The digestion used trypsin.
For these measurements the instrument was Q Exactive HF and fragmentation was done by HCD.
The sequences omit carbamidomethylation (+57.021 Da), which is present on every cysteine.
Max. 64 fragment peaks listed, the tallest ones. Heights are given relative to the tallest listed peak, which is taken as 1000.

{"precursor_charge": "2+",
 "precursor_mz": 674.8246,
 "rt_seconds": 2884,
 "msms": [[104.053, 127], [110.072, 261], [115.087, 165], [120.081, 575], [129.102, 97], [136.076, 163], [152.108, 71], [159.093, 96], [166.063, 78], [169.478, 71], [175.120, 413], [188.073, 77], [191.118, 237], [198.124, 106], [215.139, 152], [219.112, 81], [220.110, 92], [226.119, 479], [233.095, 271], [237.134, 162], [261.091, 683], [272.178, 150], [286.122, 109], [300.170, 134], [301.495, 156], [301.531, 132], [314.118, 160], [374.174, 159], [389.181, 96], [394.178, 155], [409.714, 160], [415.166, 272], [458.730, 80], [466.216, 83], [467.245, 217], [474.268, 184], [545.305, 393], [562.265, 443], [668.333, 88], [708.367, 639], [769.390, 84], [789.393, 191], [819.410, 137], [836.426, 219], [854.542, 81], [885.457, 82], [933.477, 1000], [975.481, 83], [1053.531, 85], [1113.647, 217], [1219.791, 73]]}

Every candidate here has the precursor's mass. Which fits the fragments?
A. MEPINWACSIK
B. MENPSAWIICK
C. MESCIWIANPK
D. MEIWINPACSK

Answer: D

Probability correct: 99%
Ion assignments: M immonium (104.053) | y1-H2O (129.102) | W immonium (159.093) | a2 (233.095) | b2 (261.091) | b3 (374.174) | y3 (394.178) | y5 (562.265) | y7 (789.393) | y8 (975.481)